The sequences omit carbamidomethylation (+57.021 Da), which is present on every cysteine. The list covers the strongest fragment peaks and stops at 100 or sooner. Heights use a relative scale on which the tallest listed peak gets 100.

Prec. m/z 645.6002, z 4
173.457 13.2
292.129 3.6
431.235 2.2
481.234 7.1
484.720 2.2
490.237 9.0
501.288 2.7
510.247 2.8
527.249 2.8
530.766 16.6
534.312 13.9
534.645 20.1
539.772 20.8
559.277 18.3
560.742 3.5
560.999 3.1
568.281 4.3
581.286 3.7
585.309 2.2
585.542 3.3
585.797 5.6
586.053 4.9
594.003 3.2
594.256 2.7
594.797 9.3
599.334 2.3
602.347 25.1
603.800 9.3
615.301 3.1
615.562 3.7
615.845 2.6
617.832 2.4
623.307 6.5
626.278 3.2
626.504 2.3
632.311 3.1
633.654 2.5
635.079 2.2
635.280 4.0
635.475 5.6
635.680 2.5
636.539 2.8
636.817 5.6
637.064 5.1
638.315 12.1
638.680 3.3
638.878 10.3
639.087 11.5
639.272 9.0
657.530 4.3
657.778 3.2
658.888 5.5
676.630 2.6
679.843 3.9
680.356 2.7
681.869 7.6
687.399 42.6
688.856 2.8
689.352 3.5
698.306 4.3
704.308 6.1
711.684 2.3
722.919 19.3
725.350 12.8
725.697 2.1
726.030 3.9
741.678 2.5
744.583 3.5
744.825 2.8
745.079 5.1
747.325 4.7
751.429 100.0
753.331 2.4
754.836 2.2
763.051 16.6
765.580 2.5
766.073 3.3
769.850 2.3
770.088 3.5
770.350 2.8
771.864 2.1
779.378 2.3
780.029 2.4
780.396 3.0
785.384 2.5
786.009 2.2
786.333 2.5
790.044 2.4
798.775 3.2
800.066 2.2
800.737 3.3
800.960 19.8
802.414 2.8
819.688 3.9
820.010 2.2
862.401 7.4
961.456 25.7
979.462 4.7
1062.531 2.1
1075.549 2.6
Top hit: EGPMIHSGAVVGAGLPQFQSISLRK
Match confidence: 0.90
Formula: C114H187N33O33S
Neutral mass: 2578.372 Da
Stretches of unproven order: E1-V10, P16-K25
Fragment assignments: 751.43 y14++ | 687.40 y12++ | 961.46 b10-H2O+ | 602.35 y10++ | 539.77 b11++ | 534.65 y15+++ M+1 | 800.96 y15++ | 722.92 y13++ | 559.28 b12-H2O++ | 530.77 b11-H2O++ | 534.31 y15+++ | 603.80 b13++ | 594.80 b13-H2O++ | 490.24 b10++ | 481.23 b10-H2O++ | 623.31 b14-H2O++ | 658.89 y11++ | 979.46 b10+ | 568.28 b12++ | 679.84 b15-H2O++ | 689.35 b15++ M+1 | 632.31 b14++ | 688.86 b15++ | 501.29 y14+++

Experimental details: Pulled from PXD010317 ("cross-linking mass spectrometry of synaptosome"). Sample source (organism): Mus musculus. Sample conditions: run type: fraction series; strain: C57BL/6; material: cerebellum; extract: synaptosome fraction; treatment: DSSO cross-linking; fraction: SCX fraction 17. Enzyme used for proteolysis: trypsin. Setup: LTQ Orbitrap Elite, CID.